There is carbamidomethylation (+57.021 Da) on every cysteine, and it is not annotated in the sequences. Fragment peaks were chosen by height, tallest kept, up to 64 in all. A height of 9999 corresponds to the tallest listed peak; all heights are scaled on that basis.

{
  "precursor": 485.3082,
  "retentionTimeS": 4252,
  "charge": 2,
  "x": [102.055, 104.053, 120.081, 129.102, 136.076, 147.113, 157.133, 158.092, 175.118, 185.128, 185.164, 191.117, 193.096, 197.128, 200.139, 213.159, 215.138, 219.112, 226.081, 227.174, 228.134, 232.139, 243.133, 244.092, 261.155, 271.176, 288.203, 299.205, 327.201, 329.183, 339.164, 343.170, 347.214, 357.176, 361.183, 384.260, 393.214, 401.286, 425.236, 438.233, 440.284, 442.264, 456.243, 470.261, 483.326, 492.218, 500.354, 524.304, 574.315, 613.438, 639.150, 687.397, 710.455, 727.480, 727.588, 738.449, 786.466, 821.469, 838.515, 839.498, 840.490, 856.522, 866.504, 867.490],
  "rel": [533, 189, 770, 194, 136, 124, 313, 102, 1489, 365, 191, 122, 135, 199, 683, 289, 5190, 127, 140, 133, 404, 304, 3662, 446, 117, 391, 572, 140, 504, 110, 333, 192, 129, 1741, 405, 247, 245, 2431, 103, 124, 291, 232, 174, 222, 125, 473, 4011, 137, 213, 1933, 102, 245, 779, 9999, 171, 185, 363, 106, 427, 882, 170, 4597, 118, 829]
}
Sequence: IENLVIIR
Confidence: 99%
Theoretical neutral mass: 968.6019 Da
Intensity explained: 85%
Bonds covered: 7 of 7
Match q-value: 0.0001
Explained peaks:
727.480,y6
215.138,a2
856.522,y7
500.354,y4
243.133,b2
401.286,y3
613.438,y5
357.176,b3
175.118,y1
839.498,y7-NH3
710.455,y6-NH3
200.139,internal NL-CO
288.203,y2
102.055,imm. E
327.201,internal NLV
244.092,internal EN
838.515,y7-H2O
228.134,internal NL
271.176,y2-NH3
339.164,b3-H2O
440.284,internal NLVI
213.159,internal LV
384.260,y3-NH3
442.264,a4
470.261,b4
185.164,internal LV-CO
456.243,internal ENLV
226.081,internal EN-H2O
227.174,internal II
483.326,y4-NH3
329.183,a3
158.092,y1-NH3

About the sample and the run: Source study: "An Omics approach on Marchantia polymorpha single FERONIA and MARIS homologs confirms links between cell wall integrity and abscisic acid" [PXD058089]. The specimen is from Marchantia polymorpha. Conditions of this sample: run type: fraction series; material: thallus with rhizoids; pooled conditions: Tak-1, Tak-2, Mpfer-1, Mpmri-1; extract: strong cation exchange fractionation; fraction: SCX fraction 7. Protease for the digest: trypsin. Recorded with HCD fragmentation (instrument: Q Exactive Plus).